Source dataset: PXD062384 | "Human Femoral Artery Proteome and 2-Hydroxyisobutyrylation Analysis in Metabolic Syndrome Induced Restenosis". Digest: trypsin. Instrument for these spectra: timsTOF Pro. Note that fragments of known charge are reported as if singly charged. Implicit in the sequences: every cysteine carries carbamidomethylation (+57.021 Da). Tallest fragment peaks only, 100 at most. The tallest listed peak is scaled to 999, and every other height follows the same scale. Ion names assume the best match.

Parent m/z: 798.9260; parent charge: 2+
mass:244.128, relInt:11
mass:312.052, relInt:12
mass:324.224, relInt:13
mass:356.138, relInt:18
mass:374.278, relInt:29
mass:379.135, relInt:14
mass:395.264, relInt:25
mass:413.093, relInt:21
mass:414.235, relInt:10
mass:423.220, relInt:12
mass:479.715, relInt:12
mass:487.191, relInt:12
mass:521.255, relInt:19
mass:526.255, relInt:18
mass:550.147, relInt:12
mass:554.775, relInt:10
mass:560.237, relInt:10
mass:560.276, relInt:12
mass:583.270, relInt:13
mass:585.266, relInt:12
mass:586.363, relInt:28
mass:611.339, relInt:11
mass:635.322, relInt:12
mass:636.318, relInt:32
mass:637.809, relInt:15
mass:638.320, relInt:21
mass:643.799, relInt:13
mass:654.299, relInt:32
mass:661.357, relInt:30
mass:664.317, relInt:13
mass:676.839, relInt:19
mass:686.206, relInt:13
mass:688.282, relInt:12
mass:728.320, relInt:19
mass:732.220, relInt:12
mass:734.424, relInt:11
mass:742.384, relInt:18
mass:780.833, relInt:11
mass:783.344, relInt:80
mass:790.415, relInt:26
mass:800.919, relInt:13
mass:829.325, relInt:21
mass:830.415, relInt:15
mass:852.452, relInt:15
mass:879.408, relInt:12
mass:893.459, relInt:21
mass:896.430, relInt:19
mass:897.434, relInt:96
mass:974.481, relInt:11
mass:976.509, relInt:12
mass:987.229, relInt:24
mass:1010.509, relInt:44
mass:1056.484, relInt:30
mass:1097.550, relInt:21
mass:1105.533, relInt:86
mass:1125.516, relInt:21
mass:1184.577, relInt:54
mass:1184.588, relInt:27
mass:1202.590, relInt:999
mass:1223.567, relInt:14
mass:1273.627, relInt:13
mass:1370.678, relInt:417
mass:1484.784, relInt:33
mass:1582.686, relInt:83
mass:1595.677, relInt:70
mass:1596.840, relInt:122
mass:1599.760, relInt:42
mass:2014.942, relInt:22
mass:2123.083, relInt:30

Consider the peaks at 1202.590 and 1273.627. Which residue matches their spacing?
A difference of 71.037 is observed; it matches alanine (A), residue mass 71.037.

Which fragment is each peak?
y3+ +KVK	374.278
y5+ +PD	586.363
y7+ +CF	893.459
y9+ +PD	1105.533
y10+ +P	1202.590
y11+ +A	1273.627
y12+ +P	1370.678
y13++ +L	742.384
b3+ +ILP	324.224
b4+ +A	395.264
b11+	1223.567
y10-H2O+	1184.577
y12-H2O++	676.839
parent-NH3++	790.415
parent+	1596.840
DK internal	244.128

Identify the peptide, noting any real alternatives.
1. ILPAPPDCFPDKVK (0.99)